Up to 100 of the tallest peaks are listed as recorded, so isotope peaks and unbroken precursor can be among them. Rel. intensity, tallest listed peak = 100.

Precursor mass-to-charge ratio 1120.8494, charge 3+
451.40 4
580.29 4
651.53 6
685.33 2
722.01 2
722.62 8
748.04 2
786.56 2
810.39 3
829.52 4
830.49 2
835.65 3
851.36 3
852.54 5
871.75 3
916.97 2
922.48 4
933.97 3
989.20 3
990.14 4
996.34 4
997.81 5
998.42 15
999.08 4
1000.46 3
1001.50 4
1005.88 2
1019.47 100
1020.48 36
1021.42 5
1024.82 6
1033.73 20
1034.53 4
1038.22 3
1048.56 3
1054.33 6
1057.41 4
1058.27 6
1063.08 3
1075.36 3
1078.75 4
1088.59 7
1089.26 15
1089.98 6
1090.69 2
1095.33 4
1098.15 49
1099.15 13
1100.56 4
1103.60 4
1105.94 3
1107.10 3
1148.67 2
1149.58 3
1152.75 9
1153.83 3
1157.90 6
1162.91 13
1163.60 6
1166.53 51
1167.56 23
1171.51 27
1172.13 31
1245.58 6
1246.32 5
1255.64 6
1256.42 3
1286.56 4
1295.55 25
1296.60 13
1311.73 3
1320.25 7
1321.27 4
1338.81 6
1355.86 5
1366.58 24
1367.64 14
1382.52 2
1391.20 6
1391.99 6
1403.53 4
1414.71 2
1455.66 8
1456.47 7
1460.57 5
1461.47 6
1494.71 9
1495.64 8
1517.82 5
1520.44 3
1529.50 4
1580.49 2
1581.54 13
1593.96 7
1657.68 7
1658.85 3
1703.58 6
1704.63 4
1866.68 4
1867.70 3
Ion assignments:
y4: 580.29
y7: 851.36
y8: 922.48
y9: 1019.47
y10: 1166.53
y11: 1295.55
y12: 1366.58
y13: 1494.71
y14: 1657.68
y20^2+: 1152.75
y21^2+: 1245.58
y23^2+: 1338.81
y28^2+: 1581.54
b7: 685.33
b10: 1057.41
b12: 1286.56
b13: 1414.71
b16^2+: 852.54
b17^2+: 933.97
b18^2+: 998.42
b19^2+: 1033.73
b20^2+: 1098.15
b23^2+: 1255.64
b24^2+: 1320.25
b26^2+: 1391.20
b27^2+: 1455.66
y9-18: 1001.50
b20-18^2+: 1089.26
b21-18^2+ or b21-17^2+: 1162.91
b11 or b21^2+: 1171.51
y9 13C: 1020.48
y10 13C: 1167.56
y11 13C: 1296.60
y12 13C: 1367.64
y13 13C: 1495.64
y14 13C: 1658.85
Top hit: AQGAIDESVWNDKFAAYQAEFPAEAAEFER
Estimated probability: 0.99
Calculated monoisotopic mass: 3359.5371 Da | Cleavages seen: 17 of 29 | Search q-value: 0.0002 | Observed mass: 3359.526 Da

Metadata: The study covers Bathymodiolus thermophilus and Bathymodiolus azoricus. Sample details: material: gill tissue. Proteolytic enzyme: trypsin. Fragment masses are of low resolution, good to about 0.5 m/z.